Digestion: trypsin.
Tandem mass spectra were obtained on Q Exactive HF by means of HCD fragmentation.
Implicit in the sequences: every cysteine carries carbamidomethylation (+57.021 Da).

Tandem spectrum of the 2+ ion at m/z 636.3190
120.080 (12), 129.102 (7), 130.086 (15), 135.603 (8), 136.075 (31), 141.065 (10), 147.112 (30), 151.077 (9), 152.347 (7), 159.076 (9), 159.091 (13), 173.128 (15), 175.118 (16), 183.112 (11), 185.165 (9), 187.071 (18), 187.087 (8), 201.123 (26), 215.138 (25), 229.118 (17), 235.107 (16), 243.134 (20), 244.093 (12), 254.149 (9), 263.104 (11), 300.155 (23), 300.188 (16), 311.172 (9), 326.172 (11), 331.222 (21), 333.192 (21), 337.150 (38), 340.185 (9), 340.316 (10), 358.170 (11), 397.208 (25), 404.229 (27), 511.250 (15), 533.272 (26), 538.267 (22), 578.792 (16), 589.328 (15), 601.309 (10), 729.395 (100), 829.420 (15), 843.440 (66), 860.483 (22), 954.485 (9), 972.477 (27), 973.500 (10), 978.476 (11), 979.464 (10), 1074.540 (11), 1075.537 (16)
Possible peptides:
1) ADLENPVEAWK	99%
Chemical formula: C57H86N14O19; Monoisotopic mass: 1270.6194 Da; Precursor mass error: +3.2 ppm; Intensity explained: 43%; Observed mass: 1270.623 Da; Stretches of unproven order: A1-D2, P6-V7
Peak identities:
129.10	y1-H2O
130.09	y1-NH3
147.11	y1
159.08	a2
159.09	imm(W)
187.07	b2
300.16	b3
311.17	int NPV
326.17	int PVE
333.19	y2
397.21	int PVEA
404.23	y3
533.27	y4
729.40	y6
843.44	y7
972.48	y8